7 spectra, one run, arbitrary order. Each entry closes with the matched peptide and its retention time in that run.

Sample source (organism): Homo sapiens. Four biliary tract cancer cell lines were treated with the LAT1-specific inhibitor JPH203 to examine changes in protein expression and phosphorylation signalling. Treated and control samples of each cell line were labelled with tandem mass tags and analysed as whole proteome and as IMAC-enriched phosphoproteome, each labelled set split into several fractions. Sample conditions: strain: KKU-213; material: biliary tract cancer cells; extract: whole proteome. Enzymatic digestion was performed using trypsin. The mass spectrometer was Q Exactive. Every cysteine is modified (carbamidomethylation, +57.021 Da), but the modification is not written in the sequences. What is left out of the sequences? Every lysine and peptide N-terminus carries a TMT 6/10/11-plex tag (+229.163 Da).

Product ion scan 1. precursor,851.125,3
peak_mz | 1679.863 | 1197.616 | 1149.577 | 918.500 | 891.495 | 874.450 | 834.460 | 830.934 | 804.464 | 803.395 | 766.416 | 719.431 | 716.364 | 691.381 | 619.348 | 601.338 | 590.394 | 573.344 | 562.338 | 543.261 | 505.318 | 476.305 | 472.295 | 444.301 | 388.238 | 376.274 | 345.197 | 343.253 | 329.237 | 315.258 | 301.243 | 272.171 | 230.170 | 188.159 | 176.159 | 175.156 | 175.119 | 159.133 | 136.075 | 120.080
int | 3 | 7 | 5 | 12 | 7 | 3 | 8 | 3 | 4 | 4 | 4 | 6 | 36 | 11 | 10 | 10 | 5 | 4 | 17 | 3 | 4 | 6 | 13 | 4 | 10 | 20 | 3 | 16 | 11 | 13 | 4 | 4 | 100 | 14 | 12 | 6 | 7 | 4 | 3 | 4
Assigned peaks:
| m/z | ion |
|---|---|
| 230.170 | tag ion |
| 315.258 | a1 |
| 343.253 | b1 |
| 376.274 | y1 |
| 444.301 | a2 |
| 472.295 | b2 |
| 505.318 | y2 |
| 562.338 | y3 |
| 573.344 | a3 |
| 601.338 | b3 |
| 691.381 | y4 |
| 716.364 | b4 |
| 766.416 | b9²⁺ |
| 803.395 | b5 |
| 804.464 | y5 |
| 830.934 | b10²⁺ |
| 874.450 | b11²⁺ |
| 891.495 | y6 |
| 918.500 | y12²⁺ |
| 1149.577 | y8 |
Candidate: IEEN[Deamidated]SLKEEESIEGEK
Confidence: almost certain
Eluted at 89.4 min

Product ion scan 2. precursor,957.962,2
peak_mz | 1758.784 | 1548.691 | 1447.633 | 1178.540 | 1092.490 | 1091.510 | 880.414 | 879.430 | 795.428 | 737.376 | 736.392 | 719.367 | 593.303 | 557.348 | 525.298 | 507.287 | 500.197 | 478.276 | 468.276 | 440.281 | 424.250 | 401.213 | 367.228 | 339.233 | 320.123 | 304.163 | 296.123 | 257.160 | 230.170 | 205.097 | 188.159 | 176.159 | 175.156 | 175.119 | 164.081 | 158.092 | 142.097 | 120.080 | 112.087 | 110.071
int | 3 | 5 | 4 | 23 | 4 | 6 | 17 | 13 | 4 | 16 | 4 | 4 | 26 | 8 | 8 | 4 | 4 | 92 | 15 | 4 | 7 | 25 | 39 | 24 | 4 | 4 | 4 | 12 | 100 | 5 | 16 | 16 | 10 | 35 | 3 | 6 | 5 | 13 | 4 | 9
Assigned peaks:
| m/z | ion |
|---|---|
| 110.071 | H immonium |
| 112.087 | R-NH3 immonium |
| 120.080 | F immonium |
| 158.092 | y1-NH3 |
| 175.119 | y1 |
| 205.097 | GF internal |
| 230.170 | tag ion |
| 257.160 | y2-NH3 |
| 304.163 | GFV internal |
| 320.123 | DGF internal |
| 339.233 | a1 |
| 367.228 | b1 |
| 440.281 | a2 |
| 468.276 | b2 |
| 478.276 | y4 |
| 507.287 | b3-H2O |
| 525.298 | b3 |
| 593.303 | y5 |
| 719.367 | b5-H2O |
| 737.376 | b5 |
| 879.430 | y8 |
| 1091.510 | y10 |
| 1178.540 | y11 |
| 1447.633 | y14 |
| 1548.691 | y15 |
Candidate: HTGPN[Deamidated]SPDTANDGFVR
Confidence: almost certain
Eluted at 56.4 min

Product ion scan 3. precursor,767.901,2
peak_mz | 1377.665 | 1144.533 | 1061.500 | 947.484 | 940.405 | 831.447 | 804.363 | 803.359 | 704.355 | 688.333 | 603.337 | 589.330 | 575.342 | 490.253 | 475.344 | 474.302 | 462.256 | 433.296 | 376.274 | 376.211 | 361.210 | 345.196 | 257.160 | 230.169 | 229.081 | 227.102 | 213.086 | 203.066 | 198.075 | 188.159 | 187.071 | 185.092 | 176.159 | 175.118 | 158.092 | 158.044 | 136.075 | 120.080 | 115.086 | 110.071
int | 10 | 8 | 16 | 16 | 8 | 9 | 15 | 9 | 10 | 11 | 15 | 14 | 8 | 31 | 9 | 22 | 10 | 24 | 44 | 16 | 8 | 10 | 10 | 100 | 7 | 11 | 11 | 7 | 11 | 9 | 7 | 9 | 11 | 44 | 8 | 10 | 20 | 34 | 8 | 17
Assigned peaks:
| m/z | ion |
|---|---|
| 158.092 | y1-NH3 |
| 175.118 | y1 |
| 230.169 | tag ion |
| 257.160 | y2-NH3 |
| 361.210 | b1 |
| 462.256 | a2 |
| 474.302 | y4 |
| 490.253 | b2 |
| 575.342 | a3 |
| 589.330 | y5 |
| 603.337 | b3 |
| 704.355 | y6 |
| 831.447 | b5 |
| 1061.500 | b7 |
| 1144.533 | b8-H2O |
Candidate: MELIDDN[Deamidated]TVVR
Confidence: almost certain
Eluted at 97.9 min

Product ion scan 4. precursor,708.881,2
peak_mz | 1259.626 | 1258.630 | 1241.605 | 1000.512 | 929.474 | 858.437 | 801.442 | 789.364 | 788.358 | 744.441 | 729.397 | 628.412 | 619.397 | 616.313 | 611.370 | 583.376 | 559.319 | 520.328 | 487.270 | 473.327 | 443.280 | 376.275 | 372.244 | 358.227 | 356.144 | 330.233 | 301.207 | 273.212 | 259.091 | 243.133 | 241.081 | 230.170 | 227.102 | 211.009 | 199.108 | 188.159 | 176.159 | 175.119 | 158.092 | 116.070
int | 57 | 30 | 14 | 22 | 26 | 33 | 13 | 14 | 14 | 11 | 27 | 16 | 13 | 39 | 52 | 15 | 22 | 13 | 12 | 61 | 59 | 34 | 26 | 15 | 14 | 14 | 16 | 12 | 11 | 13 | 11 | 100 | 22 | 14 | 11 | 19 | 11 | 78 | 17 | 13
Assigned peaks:
| m/z | ion |
|---|---|
| 158.092 | y1-NH3 |
| 175.119 | y1 |
| 230.170 | tag ion |
| 330.233 | a1 |
| 358.227 | b1 |
| 487.270 | b2 |
| 559.319 | y5 |
| 616.313 | b3 |
| 729.397 | b4 |
| 801.442 | y7 |
| 858.437 | b5 |
| 929.474 | b6 |
| 1000.512 | b7 |
Candidate: QEELEAALQ[Deamidated]R
Confidence: almost certain
Eluted at 87.8 min

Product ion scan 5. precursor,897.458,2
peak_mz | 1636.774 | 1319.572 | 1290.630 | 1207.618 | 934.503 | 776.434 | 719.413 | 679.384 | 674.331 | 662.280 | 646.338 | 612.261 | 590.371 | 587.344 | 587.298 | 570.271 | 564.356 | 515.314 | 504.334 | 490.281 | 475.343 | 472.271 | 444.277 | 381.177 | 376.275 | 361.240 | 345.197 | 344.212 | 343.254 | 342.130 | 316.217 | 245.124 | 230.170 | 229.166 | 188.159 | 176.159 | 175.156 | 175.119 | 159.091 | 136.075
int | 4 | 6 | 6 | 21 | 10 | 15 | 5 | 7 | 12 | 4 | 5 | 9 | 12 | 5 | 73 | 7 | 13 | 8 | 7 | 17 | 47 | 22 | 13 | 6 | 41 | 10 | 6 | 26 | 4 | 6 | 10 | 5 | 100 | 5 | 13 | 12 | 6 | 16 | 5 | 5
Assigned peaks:
| m/z | ion |
|---|---|
| 159.091 | W immonium |
| 230.170 | tag ion |
| 316.217 | a1 |
| 344.212 | b1 |
| 376.275 | y1 |
| 444.277 | a2 |
| 472.271 | b2 |
| 475.343 | y2 |
| 570.271 | b3-NH3 |
| 587.298 | b3 |
| 590.371 | y3 |
| 646.338 | a4 |
| 674.331 | b4 |
| 719.413 | y4 |
| 776.434 | y5 |
| 934.503 | y7 |
| 1207.618 | y9 |
| 1319.572 | b10 |
Candidate: NQN[Deamidated]SWGTGEDVK
Confidence: almost certain
Eluted at 72.6 min

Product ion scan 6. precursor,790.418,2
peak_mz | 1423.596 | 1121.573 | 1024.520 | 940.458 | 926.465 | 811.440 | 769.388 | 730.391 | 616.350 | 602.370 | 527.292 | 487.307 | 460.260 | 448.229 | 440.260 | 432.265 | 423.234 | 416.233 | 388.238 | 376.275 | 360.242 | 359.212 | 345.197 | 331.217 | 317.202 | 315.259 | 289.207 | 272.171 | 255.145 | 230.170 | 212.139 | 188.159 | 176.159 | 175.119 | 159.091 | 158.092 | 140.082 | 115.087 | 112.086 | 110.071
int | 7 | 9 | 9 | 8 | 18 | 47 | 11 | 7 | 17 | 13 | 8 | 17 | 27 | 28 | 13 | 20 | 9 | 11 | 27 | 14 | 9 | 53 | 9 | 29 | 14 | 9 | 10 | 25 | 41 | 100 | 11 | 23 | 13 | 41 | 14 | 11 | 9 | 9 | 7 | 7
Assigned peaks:
| m/z | ion |
|---|---|
| 112.086 | R-NH3 immonium |
| 158.092 | y1-NH3 |
| 175.119 | y1 |
| 230.170 | tag ion |
| 255.145 | y2-NH3 |
| 272.171 | y2 |
| 331.217 | a1 |
| 359.212 | b1 |
| 423.234 | y4-NH3 |
| 432.265 | a2 |
| 440.260 | y4 |
| 460.260 | b2 |
| 527.292 | y5 |
| 769.388 | b5 |
| 811.440 | y8 |
| 926.465 | y9 |
| 940.458 | b7 |
Candidate: ETPPN[Deamidated]GNLSPAPR
Confidence: almost certain
Eluted at 60.3 min

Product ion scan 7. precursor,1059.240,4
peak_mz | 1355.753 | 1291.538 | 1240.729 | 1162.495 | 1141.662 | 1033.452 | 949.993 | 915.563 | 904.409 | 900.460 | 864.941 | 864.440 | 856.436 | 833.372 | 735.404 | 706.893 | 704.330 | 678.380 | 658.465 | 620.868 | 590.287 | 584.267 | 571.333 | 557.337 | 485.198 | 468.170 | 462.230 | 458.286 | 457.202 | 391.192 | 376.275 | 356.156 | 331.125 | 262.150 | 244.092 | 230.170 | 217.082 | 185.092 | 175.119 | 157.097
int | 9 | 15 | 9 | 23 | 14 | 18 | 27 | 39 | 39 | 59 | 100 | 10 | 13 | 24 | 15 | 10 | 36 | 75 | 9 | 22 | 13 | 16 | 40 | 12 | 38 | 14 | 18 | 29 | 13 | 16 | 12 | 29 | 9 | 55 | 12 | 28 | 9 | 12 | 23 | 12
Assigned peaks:
| m/z | ion |
|---|---|
| 157.097 | PS-CO internal |
| 175.119 | y1 |
| 185.092 | PS internal |
| 217.082 | SE internal |
| 230.170 | tag ion |
| 244.092 | NE internal |
| 262.150 | y2 |
| 331.125 | SEN internal |
| 356.156 | PSGN internal |
| 391.192 | y3 |
| 458.286 | b4²⁺ |
| 462.230 | y4 |
| 485.198 | PSGNE internal |
| 571.333 | b6²⁺ |
| 584.267 | PSGNEV internal |
| 590.287 | y5 |
| 620.868 | b7²⁺ |
| 658.465 | b2 |
| 678.380 | b8²⁺ |
| 704.330 | y6 |
| 706.893 | b9²⁺ |
| 735.404 | b10²⁺ |
| 833.372 | y7 |
| 856.436 | b13-NH3²⁺ |
| 864.941 | b13²⁺ |
| 900.460 | b14²⁺ |
| 904.409 | y8 |
| 915.563 | b4 |
| 949.993 | b15²⁺ |
| 1033.452 | y9 |
| 1141.662 | b6 |
| 1162.495 | y10 |
| 1240.729 | b7 |
| 1291.538 | y11 |
| 1355.753 | b8 |
Candidate: AKQEPEVN[Deamidated]GGSGDAVPSGNEVSENMEEEAENQAESR
Confidence: almost certain
Eluted at 93.6 min